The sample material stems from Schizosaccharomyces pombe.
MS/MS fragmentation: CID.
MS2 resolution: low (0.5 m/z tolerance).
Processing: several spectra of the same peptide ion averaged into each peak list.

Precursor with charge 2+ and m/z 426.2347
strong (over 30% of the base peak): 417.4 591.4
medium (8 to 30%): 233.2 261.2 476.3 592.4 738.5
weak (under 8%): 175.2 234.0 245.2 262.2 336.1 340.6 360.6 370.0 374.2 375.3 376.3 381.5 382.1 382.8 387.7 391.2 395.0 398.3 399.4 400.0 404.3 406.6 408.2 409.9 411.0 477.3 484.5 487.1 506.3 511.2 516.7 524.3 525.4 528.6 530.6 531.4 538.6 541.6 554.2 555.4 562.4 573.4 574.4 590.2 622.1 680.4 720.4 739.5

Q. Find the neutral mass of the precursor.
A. 850.455 Da, from (m/z − 1.00728) × 2.

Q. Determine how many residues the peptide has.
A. The peptide has 7 residues.

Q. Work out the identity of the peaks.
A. 262.2 is y2 +SR, 375.3 is y3 +L, 476.3 is y4 +T, 591.4 is y5 +D, 738.5 is y6 +F, 261.2 is b2 +IF, 376.3 is b3 +D, 477.3 is b4 +T, 573.4 is y5-H2O, 233.2 is a2, 417.4 is prec-H2O²⁺, 574.4 is y5-H2O isotope, 592.4 is y5 isotope, 739.5 is y6 isotope

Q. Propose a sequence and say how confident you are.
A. IFDTLSR 99%

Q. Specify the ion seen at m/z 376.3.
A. The ion b3 accounts for m/z 376.3: the first 3 residues (IFD), charge 1+.